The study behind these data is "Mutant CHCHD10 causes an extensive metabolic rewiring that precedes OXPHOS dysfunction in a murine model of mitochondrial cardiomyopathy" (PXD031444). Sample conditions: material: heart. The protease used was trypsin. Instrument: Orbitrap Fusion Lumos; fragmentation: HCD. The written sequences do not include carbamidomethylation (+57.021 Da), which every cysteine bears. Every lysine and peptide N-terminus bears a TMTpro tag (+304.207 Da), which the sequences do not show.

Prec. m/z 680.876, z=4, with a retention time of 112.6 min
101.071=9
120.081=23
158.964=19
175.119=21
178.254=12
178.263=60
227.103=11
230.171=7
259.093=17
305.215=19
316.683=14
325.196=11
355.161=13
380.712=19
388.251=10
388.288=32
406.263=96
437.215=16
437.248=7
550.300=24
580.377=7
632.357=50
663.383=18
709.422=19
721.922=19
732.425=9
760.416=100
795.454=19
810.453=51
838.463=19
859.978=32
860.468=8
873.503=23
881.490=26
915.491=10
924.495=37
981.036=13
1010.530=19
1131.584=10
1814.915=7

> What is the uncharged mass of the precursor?
First m/z − 1.00728, then × 4: 2719.475 Da.

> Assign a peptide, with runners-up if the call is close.
1. TPEQIEEFKEAFLLFDR 99%

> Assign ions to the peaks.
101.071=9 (immonium Q)
120.081=23 (immonium F)
158.964=19 (unassigned)
175.119=21 (y1)
178.254=12 (unassigned)
178.263=60 (unassigned)
227.103=11 (int PE)
230.171=7 (unassigned)
259.093=17 (int EE)
305.215=19 (whole tag)
316.683=14 (unassigned)
325.196=11 (unassigned)
355.161=13 (int PEQ)
380.712=19 (unassigned)
388.251=10 (unassigned)
388.288=32 (unassigned)
406.263=96 (b1)
437.215=16 (y3)
437.248=7 (unassigned)
550.300=24 (y4)
580.377=7 (int FK)
632.357=50 (b3)
663.383=18 (y5)
709.422=19 (int EFK)
721.922=19 (y9(2+))
732.425=9 (a4)
760.416=100 (b4)
795.454=19 (y10(2+))
810.453=51 (y6)
838.463=19 (int EEFK)
859.978=32 (y11(2+))
860.468=8 (unassigned)
873.503=23 (b5)
881.490=26 (y7)
915.491=10 (y12-H2O(2+))
924.495=37 (y12(2+))
981.036=13 (y13(2+))
1010.530=19 (y8)
1131.584=10 (b7)
1814.915=7 (unassigned)